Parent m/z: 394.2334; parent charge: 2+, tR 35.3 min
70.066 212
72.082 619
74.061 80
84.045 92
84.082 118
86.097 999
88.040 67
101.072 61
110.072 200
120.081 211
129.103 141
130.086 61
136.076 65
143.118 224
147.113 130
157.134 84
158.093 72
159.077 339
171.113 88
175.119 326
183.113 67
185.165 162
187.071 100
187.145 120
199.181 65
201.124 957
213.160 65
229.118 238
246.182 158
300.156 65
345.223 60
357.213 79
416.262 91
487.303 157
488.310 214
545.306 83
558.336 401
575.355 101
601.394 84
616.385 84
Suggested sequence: DAILEVK (95%)
Modifications: none
Calculated mass: 786.4487 Da
Backbone bonds with an ion: 4 of 6
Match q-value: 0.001
Protein: Peptide chain release factor 1 (prfA, Q0RDA0)
Organism: Frankia alni
Order not fixed by the main ion series: D1-A2, L4-E5
Explained peaks: 72.082: imm(V) | 84.045: imm(E-H2O) | 84.082: imm(K-NH3) | 86.097: imm(L/I) | 88.040: a1 | 129.103: y1-H2O | 130.086: y1-NH3 | 147.113: y1 | 159.077: a2 | 187.071: b2 | 246.182: y2 | 300.156: b3 | 357.213: y3-H2O | 488.310: y4 | 601.394: y5
Likely interfering peptide: DIAAAIGR (2+, m/z 393.73): 175.119: y1 | 229.118: b2 | 345.223: y3 | 416.262: y4 | 487.303: y5 | 558.336: y6

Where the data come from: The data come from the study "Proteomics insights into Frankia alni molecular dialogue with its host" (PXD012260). Organism: Frankia alni ACN14a. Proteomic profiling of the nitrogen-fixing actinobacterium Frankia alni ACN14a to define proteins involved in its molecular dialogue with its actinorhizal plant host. Proteins briefly run into SDS-PAGE, excised as a single band, trypsin-digested; peptides analysed by nanoLC-MS/MS on a Q Exactive HF. Recorded for this sample: strain: ACN14a. Cleaved with trypsin.